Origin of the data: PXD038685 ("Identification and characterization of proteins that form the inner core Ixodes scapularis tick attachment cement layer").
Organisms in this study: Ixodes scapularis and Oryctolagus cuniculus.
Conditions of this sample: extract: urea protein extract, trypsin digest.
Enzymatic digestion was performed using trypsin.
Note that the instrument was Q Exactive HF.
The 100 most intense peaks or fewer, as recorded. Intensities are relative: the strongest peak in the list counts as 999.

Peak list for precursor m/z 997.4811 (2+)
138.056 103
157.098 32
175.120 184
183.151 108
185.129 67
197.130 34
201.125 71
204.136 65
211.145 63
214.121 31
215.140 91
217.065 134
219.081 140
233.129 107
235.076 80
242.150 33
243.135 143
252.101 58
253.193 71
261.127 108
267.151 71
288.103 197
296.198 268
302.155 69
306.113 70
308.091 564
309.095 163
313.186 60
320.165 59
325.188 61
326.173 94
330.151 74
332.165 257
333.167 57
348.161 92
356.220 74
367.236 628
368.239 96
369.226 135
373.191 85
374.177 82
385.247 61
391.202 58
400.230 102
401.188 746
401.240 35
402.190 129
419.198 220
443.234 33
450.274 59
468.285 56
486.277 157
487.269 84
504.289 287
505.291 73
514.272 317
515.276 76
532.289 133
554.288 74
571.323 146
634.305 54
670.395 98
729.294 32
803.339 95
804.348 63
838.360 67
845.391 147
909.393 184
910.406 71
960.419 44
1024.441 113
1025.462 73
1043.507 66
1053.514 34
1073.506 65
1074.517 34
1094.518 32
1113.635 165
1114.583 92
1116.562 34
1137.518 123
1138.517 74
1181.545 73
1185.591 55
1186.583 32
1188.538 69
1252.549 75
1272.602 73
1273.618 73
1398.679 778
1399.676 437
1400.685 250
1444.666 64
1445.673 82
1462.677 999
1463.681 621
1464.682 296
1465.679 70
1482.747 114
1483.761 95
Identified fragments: 175.12 y1 | 185.13 b2 | 288.10 AM(+15.99)S-H2O internal | 306.11 AM(+15.99)S internal | 326.17 PID internal | 330.15 M(+15.99)SI-H2O internal | 332.17 b3 | 333.17 b3 M+1 | 348.16 M(+15.99)SI internal | 391.20 a4 | 401.19 b4-H2O | 402.19 b4-H2O M+1 | 419.20 b4 | 468.29 b5-CH4SO | 504.29 a5 | 505.29 a5 M+1 | 514.27 b5-H2O | 515.28 b5-H2O M+1 | 532.29 b5 | 554.29 PIDID internal | 634.31 y5 | 838.36 y7 | 909.39 y8 | 1024.44 y9 | 1073.51 y10-CH4SO | 1074.52 y10-CH4SO M+1 | 1137.52 y10 | 1138.52 y10 M+1 | 1188.54 y11-CH4SO | 1252.55 y11 | 1398.68 y13-CH4SO | 1399.68 y13-CH4SO M+1 | 1400.69 y13-CH4SO M+2 | 1444.67 y13-H2O | 1445.67 y13-NH3 | 1462.68 y13 | 1463.68 y13 M+1 | 1464.68 y13 M+2 | 1465.68 y13 M+3
Peptide: IAM(+15.99)SIPIDIDAGM(+15.99)NMVDR
Conf.: 95%
PTMs: oxidation on M3 and oxidation on M13
Chemical formula: C82H140N22O29S3
Bond coverage: 11 of 17
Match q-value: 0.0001
Protein: Putative vitellogenin-1 (A0A4D5RFE2)
Residues: 499-516
Organism: Ixodes scapularis